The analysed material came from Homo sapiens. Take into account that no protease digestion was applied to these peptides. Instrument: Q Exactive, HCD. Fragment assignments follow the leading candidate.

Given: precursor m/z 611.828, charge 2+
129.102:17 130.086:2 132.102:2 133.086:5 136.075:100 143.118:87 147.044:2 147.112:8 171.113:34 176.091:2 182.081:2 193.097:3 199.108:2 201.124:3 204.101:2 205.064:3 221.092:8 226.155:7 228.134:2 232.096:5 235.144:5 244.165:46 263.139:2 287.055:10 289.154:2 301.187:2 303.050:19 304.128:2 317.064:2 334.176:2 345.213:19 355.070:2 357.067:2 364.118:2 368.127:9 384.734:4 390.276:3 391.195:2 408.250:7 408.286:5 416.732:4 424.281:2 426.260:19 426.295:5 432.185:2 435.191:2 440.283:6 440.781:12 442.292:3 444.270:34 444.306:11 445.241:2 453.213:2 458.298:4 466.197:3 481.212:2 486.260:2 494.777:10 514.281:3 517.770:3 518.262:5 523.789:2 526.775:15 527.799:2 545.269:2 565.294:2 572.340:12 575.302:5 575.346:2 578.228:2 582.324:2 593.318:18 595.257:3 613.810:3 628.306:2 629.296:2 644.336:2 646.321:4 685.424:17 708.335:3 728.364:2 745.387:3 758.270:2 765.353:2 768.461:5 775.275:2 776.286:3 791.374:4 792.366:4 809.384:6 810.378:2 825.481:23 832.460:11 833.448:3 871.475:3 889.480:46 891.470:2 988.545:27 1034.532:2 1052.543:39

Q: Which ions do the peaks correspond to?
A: 136.075 imm(Y); 143.118 a2; 244.165 y2; 889.480 y8; 1052.543 y9; 171.113 b2; 988.545 y9-CH4SO; 825.481 y8-CH4SO; 345.213 y3; 685.424 y6; 129.102 y1-H2O; 526.775 y9²⁺; 572.340 y5; 832.460 y7; 494.777 y9-CH4SO²⁺; 368.127 internal YGM(ox); 147.112 y1; 221.092 internal YG; 226.155 y2-H2O; 440.283 y4-H2O; 518.262 y9-NH3²⁺; 235.144 internal VY-CO; 768.461 y7-CH4SO; 384.734 y7-CH4SO²⁺; 416.732 y7²⁺; 458.298 y4; 193.097 internal YG-CO; 517.770 y9-H2O²⁺; 205.064 internal GM(ox); 871.475 y8-H2O; 130.086 y1-NH3; 1034.532 y9-H2O; 391.195 b4; 481.212 internal YGM(ox)L; 199.108 internal TP; 334.176 b3; 228.134 internal LN; 765.353 b7; 263.139 internal VY; 445.241 y8²⁺

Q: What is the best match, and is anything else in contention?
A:
1. AVYGM(ox)LNLTPK, probability 99%